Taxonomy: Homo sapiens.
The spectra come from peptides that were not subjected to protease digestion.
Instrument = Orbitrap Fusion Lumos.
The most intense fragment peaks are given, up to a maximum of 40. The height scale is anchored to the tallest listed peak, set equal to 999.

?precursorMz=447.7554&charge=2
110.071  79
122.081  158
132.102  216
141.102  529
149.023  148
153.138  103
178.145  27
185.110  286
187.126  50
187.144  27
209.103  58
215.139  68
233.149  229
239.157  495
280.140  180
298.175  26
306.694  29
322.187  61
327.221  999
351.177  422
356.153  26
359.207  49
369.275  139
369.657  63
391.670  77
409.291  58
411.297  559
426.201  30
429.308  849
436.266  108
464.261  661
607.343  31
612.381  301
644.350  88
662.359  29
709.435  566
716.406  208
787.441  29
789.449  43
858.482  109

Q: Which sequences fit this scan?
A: AAHALPTTL
Certainty: 0.99

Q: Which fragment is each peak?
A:
immonium H 110.071
y1 132.102
y2-H2O 215.139
y2 233.149
b3 280.140
internal HAL 322.187
b4 351.177
a5 436.266
b5 464.261
b7-H2O 644.350
b7 662.359

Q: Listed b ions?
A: b3, b4, b5 and b7.

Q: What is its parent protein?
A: Procollagen galactosyltransferase 1 (COLGALT1, Q8NBJ5), residues 63 to 71.